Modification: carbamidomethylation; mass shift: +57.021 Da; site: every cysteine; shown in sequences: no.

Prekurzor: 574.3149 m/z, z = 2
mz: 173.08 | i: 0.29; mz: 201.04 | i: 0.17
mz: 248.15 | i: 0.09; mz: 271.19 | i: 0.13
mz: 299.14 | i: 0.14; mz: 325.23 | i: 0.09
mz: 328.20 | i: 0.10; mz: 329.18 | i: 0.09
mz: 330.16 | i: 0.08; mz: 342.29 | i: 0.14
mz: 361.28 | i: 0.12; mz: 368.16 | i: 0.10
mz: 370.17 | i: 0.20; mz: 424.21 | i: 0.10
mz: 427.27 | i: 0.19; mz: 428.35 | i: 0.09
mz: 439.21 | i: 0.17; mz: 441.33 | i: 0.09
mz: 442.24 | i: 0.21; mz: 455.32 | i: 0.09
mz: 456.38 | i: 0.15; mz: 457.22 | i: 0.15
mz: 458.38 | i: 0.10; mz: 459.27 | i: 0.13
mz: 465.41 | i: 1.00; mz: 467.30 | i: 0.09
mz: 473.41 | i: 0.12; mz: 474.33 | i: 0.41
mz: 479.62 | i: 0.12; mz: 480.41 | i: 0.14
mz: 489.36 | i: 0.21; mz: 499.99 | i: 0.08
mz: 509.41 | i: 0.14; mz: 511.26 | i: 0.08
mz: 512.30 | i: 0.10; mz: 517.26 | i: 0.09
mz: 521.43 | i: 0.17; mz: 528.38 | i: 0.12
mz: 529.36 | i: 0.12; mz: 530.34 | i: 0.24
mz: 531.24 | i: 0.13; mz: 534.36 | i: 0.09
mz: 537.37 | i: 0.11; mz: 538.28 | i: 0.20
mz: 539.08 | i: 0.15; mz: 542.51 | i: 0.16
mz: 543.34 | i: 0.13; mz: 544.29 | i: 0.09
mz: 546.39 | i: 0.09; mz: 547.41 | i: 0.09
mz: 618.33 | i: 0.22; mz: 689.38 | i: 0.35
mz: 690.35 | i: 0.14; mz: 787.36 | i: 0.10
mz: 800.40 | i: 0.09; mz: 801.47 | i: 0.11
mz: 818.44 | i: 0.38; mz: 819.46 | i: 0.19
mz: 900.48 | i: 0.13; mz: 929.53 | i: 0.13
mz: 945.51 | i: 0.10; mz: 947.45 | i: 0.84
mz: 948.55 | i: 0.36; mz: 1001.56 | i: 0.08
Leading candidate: SIEEAEKITK
Confidence in the match: 50%
Runners-up: SLEEAEKITK, 50%
Mass alone cannot separate the I and L versions.
Annotation (first sequence): 248.15 is y2+; 361.28 is y3+; 489.36 is y4+; 618.33 is y5+; 689.38 is y6+; 818.44 is y7+; 947.45 is y8+; 474.33 is y8++; 201.04 is b2+; 330.16 is b3+; 459.27 is b4+; 787.36 is b7+; 900.48 is b8+; 1001.56 is b9+; 800.40 is y7-H2O+; 465.41 is y8-H2O++; 512.30 is b5-H2O+; 173.08 is a2+; 690.35 is y6+ iso1; 819.46 is y7+ iso1; 948.55 is y8+ iso1

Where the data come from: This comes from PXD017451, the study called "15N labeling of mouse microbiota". Experimental condition: organism: Mus musculus gut microbiota; material: stool; treatment: 15N-labelled diet; mixture: labelled sample plus unlabelled day 0 reference. The proteins had been digested by trypsin. Instrument: LTQ Orbitrap Elite; fragmentation: CID. Fragment masses are of low resolution, good to about 0.5 m/z.